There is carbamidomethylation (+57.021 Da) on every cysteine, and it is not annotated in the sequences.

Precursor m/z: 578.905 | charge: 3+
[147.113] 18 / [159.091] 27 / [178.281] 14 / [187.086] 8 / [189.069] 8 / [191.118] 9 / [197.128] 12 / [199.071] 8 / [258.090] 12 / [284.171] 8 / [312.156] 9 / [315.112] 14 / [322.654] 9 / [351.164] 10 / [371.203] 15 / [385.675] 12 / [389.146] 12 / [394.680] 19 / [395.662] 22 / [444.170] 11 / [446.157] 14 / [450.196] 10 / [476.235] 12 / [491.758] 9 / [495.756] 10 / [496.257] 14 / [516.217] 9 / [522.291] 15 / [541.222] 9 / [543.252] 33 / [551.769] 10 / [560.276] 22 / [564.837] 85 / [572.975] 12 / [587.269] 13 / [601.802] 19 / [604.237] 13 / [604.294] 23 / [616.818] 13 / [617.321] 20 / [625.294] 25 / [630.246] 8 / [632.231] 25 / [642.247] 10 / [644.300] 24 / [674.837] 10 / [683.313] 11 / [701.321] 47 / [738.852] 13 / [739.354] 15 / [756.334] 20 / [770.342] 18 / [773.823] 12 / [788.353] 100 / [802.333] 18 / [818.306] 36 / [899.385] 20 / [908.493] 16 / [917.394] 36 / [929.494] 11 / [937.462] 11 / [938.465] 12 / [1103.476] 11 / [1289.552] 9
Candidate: MGPCWWESGTGDSHK
Assignment confidence: high
Lower-ranked matches: none
Mods: only the fixed ones; Calculated mass: 1733.6926 Da; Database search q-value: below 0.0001; Source protein: Uncharacterized protein KIAA1671 (KIAA1671, Q9BY89); Protein's organism: Homo sapiens; Measured neutral mass: 1733.693 Da
Matched peaks:
| m/z | ion |
|---|---|
| 788.353 | y8+ |
| 701.321 | y7+ |
| 818.306 | b6+ |
| 917.394 | y9+ |
| 543.252 | y5+ |
| 159.091 | imm. W |
| 632.231 | b5+ |
| 644.300 | y6+ |
| 899.385 | y9-H2O+ |
| 394.680 | y8++ |
| 147.113 | y1+ |
| 802.333 | y14++ |
| 770.342 | y8-H2O+ |
| 371.203 | y3+ |
| 446.157 | b4+ |
| 315.112 | internal GPC |
| 604.237 | a5+ |
| 773.823 | y13++ |
| 385.675 | y8-H2O++ |
| 258.090 | internal PC |
| 444.170 | internal PCW |
| 1103.476 | y10+ |
| 683.313 | y7-H2O+ |
| 450.196 | y9-H2O++ |
| 351.164 | y7++ |
| 516.217 | y13+++ |
| 322.654 | y6++ |
| 1289.552 | y11+ |
| 189.069 | b2+ |
| 284.171 | y2+ |
| 630.246 | internal PCWW |

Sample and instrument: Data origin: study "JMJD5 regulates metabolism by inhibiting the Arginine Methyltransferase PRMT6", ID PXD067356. The study's record names Homo sapiens and Mus musculus. Sample details: genotype: JMJD5 wild type. Protein digestion was performed with trypsin. MS instrument: Orbitrap Fusion Lumos | fragmentation: HCD.